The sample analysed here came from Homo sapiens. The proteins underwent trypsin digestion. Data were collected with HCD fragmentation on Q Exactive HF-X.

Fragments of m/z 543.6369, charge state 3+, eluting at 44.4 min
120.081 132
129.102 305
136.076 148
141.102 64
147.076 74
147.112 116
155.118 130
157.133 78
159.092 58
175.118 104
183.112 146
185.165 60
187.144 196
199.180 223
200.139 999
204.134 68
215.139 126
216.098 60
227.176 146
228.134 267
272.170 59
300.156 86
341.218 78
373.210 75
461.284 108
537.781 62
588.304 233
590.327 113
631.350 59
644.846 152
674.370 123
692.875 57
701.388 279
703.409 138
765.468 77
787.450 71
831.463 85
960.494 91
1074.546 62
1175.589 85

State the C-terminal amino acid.
Residue: lysine (K).

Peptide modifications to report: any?
No modifications to list.

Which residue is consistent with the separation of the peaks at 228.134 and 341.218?
Here the gap is 113.084, a match for leucine or isoleucine (L/I) with its residue mass of 113.084.

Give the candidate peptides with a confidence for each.
1. NILLTNEQLESARK	near certain

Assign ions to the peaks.
129.102 (y1-H2O); 147.112 (y1); 187.144 (internal-LT-CO); 199.180 (internal-IL-CO); 200.139 (a2); 215.139 (internal-LT); 216.098 (internal-TN); 227.176 (internal-IL); 228.134 (b2); 341.218 (b3); 461.284 (y4); 537.781 (y9^2); 588.304 (y10^2); 590.327 (y5); 644.846 (y11^2); 692.875 (y12-NH3^2); 701.388 (y12^2); 703.409 (y6); 831.463 (y7); 1074.546 (y9); 1175.589 (y10)

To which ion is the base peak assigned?
The peak at m/z 200.139 belongs to a2, i.e. the first 2 residues (NI), charge 1+, minus CO.

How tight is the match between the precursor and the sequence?
Computed m/z 543.6371, giving -0.3 ppm error.